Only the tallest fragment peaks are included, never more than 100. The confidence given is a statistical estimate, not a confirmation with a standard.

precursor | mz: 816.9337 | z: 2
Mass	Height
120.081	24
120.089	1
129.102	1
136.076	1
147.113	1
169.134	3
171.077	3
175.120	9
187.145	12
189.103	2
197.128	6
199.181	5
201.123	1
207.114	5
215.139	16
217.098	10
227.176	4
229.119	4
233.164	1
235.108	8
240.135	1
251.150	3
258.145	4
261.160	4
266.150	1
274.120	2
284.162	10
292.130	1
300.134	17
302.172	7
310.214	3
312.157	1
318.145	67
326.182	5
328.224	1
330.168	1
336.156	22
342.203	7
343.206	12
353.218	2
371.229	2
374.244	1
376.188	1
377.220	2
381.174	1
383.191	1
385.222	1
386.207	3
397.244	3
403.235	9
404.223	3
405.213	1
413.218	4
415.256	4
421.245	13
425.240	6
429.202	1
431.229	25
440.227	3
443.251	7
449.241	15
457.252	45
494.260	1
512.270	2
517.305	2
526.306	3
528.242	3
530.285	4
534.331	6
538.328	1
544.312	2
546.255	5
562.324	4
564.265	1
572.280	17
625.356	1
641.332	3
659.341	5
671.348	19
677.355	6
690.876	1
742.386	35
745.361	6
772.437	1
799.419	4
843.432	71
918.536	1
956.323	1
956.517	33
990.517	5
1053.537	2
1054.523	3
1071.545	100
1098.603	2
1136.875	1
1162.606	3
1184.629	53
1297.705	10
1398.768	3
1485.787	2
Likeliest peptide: FSTLIDITAVDNPAR (99%)
Chemical formula: C72H117N19O24
Theoretical neutral mass: 1631.8519 Da
Share of listed intensity explained: 84%
Cleavages seen: 13 of 14
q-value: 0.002
Protein match: NADH-quinone oxidoreductase chain 5 (nqo5, P29917)
Residues: 58-72
Precursor neutral mass: 1631.853 Da
Order not shown by the fragments: P13-A14
Assigned peaks: 175.120 is y1+, 343.206 is y3+, 457.252 is y4+, 572.280 is y5+, 671.348 is y6+, 742.386 is y7+, 843.432 is y8+, 956.517 is y9+, 1071.545 is y10+, 1184.629 is y11+, 1297.705 is y12+, 1398.768 is y13+, 1485.787 is y14+, 235.108 is b2+, 336.156 is b3+, 449.241 is b4+, 562.324 is b5+, 677.355 is b6+, 326.182 is y3-NH3+, 440.227 is y4-NH3+, 413.218 is y8-H2O++, 1053.537 is y10-H2O+, 1054.523 is y10-NH3+, 690.876 is y13-H2O++, 217.098 is b2-H2O+, 318.145 is b3-H2O+, 431.229 is b4-H2O+, 544.312 is b5-H2O+, 659.341 is b6-H2O+, 207.114 is a2+, 421.245 is a4+, 534.331 is a5+, 187.145 is TL-CO internal, 197.128 is TL-H2O internal, 199.181 is LI-CO internal, 201.123 is ID-CO internal, 215.139 is TL internal, 227.176 is LI internal, 229.119 is ID internal, 284.162 is STL-H2O internal, 302.172 is STL internal, 310.214 is TLI-H2O internal, 312.157 is DIT-H2O internal, 328.224 is TLI internal, 330.168 is DIT internal, 342.203 is LID internal, 415.256 is STLI internal, 443.251 is TLID internal, 120.081 is imm. F

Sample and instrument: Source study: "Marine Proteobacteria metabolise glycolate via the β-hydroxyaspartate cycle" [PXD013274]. Species sampled: Paracoccus denitrificans PD1222. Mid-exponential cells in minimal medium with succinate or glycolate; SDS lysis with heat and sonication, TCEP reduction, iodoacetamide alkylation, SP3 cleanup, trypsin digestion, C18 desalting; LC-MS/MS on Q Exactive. Experimental condition: strain: PD1222; material: cells; time: mid-exponential phase; extract: SDS lysate, tryptic peptides (SP3). The digestion used trypsin. For these measurements the instrument was Q Exactive.